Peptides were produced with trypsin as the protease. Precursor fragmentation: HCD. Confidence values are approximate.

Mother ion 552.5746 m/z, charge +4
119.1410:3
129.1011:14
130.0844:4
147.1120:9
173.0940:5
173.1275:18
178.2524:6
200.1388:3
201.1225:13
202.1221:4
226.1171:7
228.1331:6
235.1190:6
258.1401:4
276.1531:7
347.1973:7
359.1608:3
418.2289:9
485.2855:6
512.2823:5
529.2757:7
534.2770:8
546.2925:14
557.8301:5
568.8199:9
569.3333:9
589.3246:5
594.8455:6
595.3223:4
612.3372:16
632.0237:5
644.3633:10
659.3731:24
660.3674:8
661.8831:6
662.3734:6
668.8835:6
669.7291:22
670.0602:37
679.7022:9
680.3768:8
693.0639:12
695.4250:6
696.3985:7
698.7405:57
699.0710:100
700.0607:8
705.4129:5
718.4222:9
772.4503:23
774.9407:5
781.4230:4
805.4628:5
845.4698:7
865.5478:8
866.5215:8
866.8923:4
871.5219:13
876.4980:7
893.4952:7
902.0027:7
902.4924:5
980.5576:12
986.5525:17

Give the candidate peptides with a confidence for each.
{"ISLQRPLGLDKDVLLQAAEK": "firm, 98%"}

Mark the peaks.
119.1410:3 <unknown>
129.1011:14 <y(1)-H2O>
130.0844:4 <y(1)-NH3>
147.1120:9 <y(1)>
173.0940:5 <unknown>
173.1275:18 <a(2)>
178.2524:6 <unknown>
200.1388:3 <unknown>
201.1225:13 <b(2)>
202.1221:4 <unknown>
226.1171:7 <unknown>
228.1331:6 <unknown>
235.1190:6 <unknown>
258.1401:4 <y(2)-H2O>
276.1531:7 <y(2)>
347.1973:7 <y(3)>
359.1608:3 <unknown>
418.2289:9 <y(4)>
485.2855:6 <int(SLQR)>
512.2823:5 <unknown>
529.2757:7 <unknown>
534.2770:8 <unknown>
546.2925:14 <y(5)>
557.8301:5 <y(10)(2+)>
568.8199:9 <unknown>
569.3333:9 <unknown>
589.3246:5 <unknown>
594.8455:6 <unknown>
595.3223:4 <unknown>
612.3372:16 <unknown>
632.0237:5 <y(17)(3+)>
644.3633:10 <unknown>
659.3731:24 <y(6)>
660.3674:8 <b(12)-NH3(2+)>
661.8831:6 <unknown>
662.3734:6 <unknown>
668.8835:6 <b(12)(2+)>
669.7291:22 <y(18)(3+)>
670.0602:37 <y(18)(3+) M+1>
679.7022:9 <unknown>
680.3768:8 <unknown>
693.0639:12 <unknown>
695.4250:6 <b(6)>
696.3985:7 <unknown>
698.7405:57 <y(19)(3+)>
699.0710:100 <y(19)(3+) M+1>
700.0607:8 <unknown>
705.4129:5 <unknown>
718.4222:9 <b(13)(2+)>
772.4503:23 <y(7)>
774.9407:5 <unknown>
781.4230:4 <unknown>
805.4628:5 <y(15)(2+)>
845.4698:7 <unknown>
865.5478:8 <unknown>
866.5215:8 <unknown>
866.8923:4 <unknown>
871.5219:13 <y(8)>
876.4980:7 <unknown>
893.4952:7 <unknown>
902.0027:7 <unknown>
902.4924:5 <unknown>
980.5576:12 <unknown>
986.5525:17 <y(9)>